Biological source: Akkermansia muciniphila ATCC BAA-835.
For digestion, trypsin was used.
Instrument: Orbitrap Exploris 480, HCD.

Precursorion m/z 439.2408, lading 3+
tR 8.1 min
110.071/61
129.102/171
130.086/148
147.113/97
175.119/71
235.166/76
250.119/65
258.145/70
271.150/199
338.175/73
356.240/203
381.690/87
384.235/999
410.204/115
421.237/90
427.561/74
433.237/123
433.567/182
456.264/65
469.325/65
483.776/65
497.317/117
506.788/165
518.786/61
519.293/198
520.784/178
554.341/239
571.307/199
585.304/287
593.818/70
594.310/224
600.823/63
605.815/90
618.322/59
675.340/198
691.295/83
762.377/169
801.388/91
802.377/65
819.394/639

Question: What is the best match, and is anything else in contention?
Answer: RNLIGSGGREEK
Confidence in the match: 0.99

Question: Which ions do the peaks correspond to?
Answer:
129.102  y1-H2O
130.086  y1-NH3
147.113  y1
258.145  y2-H2O
271.150  b2
338.175  y6²⁺
356.240  a3
381.690  y7²⁺
384.235  b3
410.204  y8²⁺
433.237  precursor-H2O³⁺
433.567  precursor-NH3³⁺
456.264  b9²⁺
469.325  a4
497.317  b4
520.784  b10²⁺
554.341  b5
571.307  y11-H2O²⁺
585.304  b11²⁺
618.322  y5
675.340  y6
762.377  y7
801.388  y8-H2O
802.377  y8-NH3
819.394  y8

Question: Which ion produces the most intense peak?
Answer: For m/z 384.235, the assignment is b3: the first 3 residues (RNL), charge 1+.

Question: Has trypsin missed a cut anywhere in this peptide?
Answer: Count: 2. Location: after R1 and R9.